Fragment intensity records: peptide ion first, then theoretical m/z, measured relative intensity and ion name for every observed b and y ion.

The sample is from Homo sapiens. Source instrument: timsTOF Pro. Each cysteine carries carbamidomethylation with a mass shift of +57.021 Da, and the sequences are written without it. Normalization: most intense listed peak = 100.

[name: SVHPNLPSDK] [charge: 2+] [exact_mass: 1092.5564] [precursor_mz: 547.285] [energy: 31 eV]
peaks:
324.167 (54) (b3+)
446.225 (51) (y4+)
535.262 (34) (b5+)
559.309 (100) (y5+)
648.346 (63) (b6+)
673.352 (80) (y6+)
770.404 (58) (y7+)
832.431 (55) (b8+)
//

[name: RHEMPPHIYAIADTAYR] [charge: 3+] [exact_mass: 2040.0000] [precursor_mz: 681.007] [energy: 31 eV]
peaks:
294.167 (56) (b2+)
326.155 (100) (b5++)
374.682 (79) (b6++)
409.219 (40) (y3+)
423.210 (63) (b3+)
443.211 (82) (b7++)
499.753 (70) (b8++)
554.250 (54) (b4+)
616.803 (63) (b10++)
625.294 (51) (y5+)
673.345 (65) (b11++)
696.331 (40) (y6+)
708.864 (48) (b12++)
744.386 (20) (y13++)
766.377 (80) (b13++)
809.415 (42) (y7+)
880.452 (64) (y8+)
885.415 (71) (b7+)
998.499 (46) (b8+)
1043.516 (43) (y9+)
1156.600 (50) (y10+)
//

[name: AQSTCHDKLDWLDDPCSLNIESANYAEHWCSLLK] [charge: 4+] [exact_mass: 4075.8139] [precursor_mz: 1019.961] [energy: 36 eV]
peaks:
472.245 (65) (y7++)
578.756 (55) (b10++)
620.344 (36) (y5+)
728.338 (55) (b12++)
746.356 (41) (y12++)
785.851 (78) (b13++)
806.423 (37) (y6+)
843.365 (73) (b14++)
1015.423 (100) (b17++)
1068.015 (53) (y18++)
1128.986 (43) (b19++)
1143.562 (27) (y9+)
1196.557 (32) (y20++)
1254.070 (35) (y21++)
1293.565 (16) (b22++)
1311.584 (74) (y22++)
//

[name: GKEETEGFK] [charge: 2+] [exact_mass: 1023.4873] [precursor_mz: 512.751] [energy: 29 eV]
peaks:
294.181 (65) (y2+)
315.166 (72) (b3+)
444.209 (81) (b4+)
480.245 (75) (y4+)
545.257 (31) (b5+)
581.293 (37) (y5+)
674.299 (62) (b6+)
710.336 (94) (y6+)
731.321 (49) (b7+)
839.378 (100) (y7+)
878.389 (58) (b8+)
//

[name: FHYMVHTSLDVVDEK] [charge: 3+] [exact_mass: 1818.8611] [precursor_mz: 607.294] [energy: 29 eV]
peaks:
276.155 (54) (y2+)
285.135 (100) (b2+)
391.182 (9) (y3+)
448.198 (74) (b3+)
458.710 (51) (b7++)
490.251 (73) (y4+)
502.226 (86) (b8++)
616.282 (89) (b10++)
621.322 (83) (y11++)
665.816 (92) (b11++)
678.307 (48) (b5+)
686.842 (83) (y12++)
768.374 (97) (y13++)
815.366 (59) (b6+)
817.430 (69) (y7+)
836.904 (58) (y14++)
904.462 (55) (y8+)
1005.510 (62) (y9+)
1142.569 (36) (y10+)
1241.637 (24) (y11+)
1372.678 (33) (y12+)
//

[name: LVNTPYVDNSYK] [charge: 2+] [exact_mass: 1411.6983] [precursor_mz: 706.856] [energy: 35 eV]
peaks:
310.176 (60) (y2+)
327.203 (31) (b3+)
428.250 (33) (b4+)
511.251 (27) (y4+)
626.278 (100) (y5+)
688.366 (38) (b6+)
725.346 (40) (y6+)
888.410 (27) (y7+)
985.463 (100) (y8+)
1086.510 (31) (y9+)
1103.537 (28) (b10+)
1200.553 (31) (y10+)
//

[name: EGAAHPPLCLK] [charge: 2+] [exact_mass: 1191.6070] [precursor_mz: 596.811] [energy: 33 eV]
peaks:
258.108 (48) (b3+)
420.228 (28) (y3+)
466.204 (38) (b5+)
563.257 (29) (b6+)
630.364 (38) (y5+)
727.417 (100) (y6+)
773.394 (22) (b8+)
864.476 (39) (y7+)
933.425 (41) (b9+)
1006.550 (50) (y9+)
1046.509 (31) (b10+)
//

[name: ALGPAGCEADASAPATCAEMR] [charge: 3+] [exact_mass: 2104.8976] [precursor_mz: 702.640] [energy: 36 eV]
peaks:
435.202 (93) (y3+)
468.207 (14) (y8++)
506.239 (86) (y4+)
627.292 (95) (b7+)
666.270 (86) (y5+)
756.334 (75) (b8+)
767.317 (67) (y6+)
827.372 (100) (b9+)
838.355 (69) (y7+)
935.407 (88) (y8+)
1093.476 (13) (y10+)
1100.468 (99) (b12+)
1171.505 (49) (b13+)
//

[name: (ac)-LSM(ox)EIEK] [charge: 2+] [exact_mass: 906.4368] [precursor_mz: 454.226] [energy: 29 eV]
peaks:
276.155 (75) (y2+)
389.239 (80) (y3+)
390.169 (77) (b3+)
518.282 (100) (y4+)
519.212 (62) (b4+)
665.317 (85) (y5+)
//

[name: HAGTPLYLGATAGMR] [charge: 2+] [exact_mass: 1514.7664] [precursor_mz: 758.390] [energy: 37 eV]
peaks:
367.172 (69) (b4+)
606.303 (17) (y6+)
663.324 (58) (y7+)
776.408 (55) (y8+)
853.457 (100) (b8+)
1149.609 (45) (y11+)
1307.678 (69) (y13+)
//

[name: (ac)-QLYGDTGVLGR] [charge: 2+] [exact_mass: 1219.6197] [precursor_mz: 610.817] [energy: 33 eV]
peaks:
447.224 (100) (b3+)
504.245 (40) (b4+)
619.272 (58) (b5+)
720.320 (49) (b6+)
774.410 (93) (y8+)
876.410 (36) (b8+)
937.474 (28) (y9+)
//